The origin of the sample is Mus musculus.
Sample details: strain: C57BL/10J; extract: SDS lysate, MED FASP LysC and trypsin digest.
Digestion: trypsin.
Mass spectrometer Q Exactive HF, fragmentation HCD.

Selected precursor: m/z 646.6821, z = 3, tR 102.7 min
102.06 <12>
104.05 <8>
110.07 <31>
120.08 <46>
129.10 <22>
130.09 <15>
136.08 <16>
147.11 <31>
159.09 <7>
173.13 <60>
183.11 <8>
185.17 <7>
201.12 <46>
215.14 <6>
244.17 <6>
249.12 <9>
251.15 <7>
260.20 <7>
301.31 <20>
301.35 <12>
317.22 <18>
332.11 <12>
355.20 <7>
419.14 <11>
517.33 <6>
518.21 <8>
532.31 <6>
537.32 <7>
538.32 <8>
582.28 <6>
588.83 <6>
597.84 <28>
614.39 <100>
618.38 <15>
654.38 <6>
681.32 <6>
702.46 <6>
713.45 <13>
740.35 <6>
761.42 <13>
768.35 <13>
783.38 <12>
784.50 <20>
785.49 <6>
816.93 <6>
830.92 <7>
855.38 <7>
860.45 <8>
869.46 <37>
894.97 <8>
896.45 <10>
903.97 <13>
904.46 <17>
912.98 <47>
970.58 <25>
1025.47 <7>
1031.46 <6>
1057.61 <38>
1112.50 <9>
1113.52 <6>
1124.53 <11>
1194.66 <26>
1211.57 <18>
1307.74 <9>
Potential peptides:
1) ISSEDVLHSWAVPSLGLK	0.99
PTMs: none | Calculated mass: 1937.0258 Da | Matched intensity: 70% | Bond coverage: 14 of 17 | Neutral mass: 1937.024 Da | Termini: one end was not made by the enzyme
Peak annotations:
y1	147.11
y2	260.20
y3	317.22
y5	517.33
y6	614.39
y7	713.45
y8	784.50
y9	970.58
y10	1057.61
y11	1194.66
y11 2+	597.84
y12	1307.74
y12 2+	654.38
y14 2+	761.42
y16 2+	869.46
y17 2+	912.98
b2	201.12
y1-H2O	129.10
y1-NH3	130.09
y11-H2O 2+	588.83
y15-H2O 2+	816.93
y16-H2O 2+	860.45
y17-H2O 2+	903.97
y17-NH3 2+	904.46
b2-H2O	183.11
b16-H2O 2+	830.92
a2	173.13
int LH	251.15
int SED	332.11
int AVPS	355.20
int SSED	419.14
imm E	102.06
imm H	110.07
imm W	159.09